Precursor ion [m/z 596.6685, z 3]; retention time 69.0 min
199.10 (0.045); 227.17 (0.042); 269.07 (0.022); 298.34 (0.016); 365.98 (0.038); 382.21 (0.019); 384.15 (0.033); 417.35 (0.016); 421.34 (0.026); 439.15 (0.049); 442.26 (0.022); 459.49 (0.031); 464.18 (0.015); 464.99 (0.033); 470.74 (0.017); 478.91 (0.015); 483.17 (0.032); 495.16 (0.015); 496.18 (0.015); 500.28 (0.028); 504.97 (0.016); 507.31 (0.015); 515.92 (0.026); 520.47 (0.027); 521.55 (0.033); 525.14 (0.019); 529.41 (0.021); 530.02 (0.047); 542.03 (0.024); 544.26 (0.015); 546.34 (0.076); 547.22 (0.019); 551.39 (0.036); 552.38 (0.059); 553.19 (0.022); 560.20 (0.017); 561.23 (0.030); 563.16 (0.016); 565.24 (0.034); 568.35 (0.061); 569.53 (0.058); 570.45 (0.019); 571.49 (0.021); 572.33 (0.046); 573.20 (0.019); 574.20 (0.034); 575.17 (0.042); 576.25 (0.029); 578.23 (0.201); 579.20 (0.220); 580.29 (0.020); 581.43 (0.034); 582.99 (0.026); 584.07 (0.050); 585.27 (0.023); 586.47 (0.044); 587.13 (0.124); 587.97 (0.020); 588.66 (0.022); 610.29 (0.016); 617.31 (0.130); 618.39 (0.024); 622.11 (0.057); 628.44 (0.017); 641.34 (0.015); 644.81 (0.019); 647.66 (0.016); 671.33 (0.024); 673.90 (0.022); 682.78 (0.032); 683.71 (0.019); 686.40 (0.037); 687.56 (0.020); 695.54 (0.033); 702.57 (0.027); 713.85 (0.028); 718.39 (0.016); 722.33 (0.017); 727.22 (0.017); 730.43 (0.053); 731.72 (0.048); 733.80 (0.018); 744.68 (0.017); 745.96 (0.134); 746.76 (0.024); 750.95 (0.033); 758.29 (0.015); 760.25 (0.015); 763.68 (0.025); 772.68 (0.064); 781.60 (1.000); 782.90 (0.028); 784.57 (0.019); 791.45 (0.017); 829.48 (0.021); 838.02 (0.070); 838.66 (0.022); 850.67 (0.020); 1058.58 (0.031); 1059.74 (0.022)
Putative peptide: ILASDK[Carbamidomethyl]PYILAEELR (favoured)
Precursor neutral mass: 1786.984 Da
Labelled peaks:
* 227.17 = b2
* 500.28 = b5
* 546.34 = y4
* 547.22 = y4 iso1
* 552.38 = y9^2+
* 578.23 = b10-NH3^2+
* 617.31 = y5
* 618.39 = y5 iso1
* 702.57 = y11^2+
* 730.43 = y6
* 745.96 = y12^2+
* 781.60 = y13^2+
* 838.02 = y14^2+
* 1058.58 = b9
* 1059.74 = b9 iso1

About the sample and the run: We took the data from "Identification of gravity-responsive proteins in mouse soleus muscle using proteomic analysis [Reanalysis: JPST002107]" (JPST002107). Biological source: Mus musculus. Digestion was done with trypsin. Tandem mass spectra were obtained on LTQ Orbitrap Elite by means of CID fragmentation. Fragment tolerance: 0.5 m/z.